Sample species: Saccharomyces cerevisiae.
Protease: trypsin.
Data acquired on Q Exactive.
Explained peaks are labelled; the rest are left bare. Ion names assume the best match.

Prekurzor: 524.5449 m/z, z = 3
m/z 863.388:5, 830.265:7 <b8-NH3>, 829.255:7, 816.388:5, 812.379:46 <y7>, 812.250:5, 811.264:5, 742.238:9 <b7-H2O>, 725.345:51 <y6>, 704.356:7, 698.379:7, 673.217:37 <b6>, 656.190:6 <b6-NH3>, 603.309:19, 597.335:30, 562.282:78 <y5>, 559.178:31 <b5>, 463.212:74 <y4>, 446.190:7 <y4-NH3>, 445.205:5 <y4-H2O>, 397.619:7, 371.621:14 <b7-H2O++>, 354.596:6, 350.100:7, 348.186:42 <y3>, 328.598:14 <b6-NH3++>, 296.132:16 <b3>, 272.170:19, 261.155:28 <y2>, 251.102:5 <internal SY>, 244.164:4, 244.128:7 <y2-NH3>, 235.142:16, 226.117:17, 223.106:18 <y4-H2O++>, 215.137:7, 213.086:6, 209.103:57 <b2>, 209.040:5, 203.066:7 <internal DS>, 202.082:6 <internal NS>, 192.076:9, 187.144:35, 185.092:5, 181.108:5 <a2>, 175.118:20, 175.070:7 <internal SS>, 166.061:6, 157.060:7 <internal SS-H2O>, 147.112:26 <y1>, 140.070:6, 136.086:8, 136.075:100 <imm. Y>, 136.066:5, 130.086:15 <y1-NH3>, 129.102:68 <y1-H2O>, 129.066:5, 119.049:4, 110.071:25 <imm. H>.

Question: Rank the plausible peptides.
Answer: AHSC[Methylthio]NNSSYVDSNK, probability 99%

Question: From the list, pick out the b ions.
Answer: b2, b3, b5 and b6.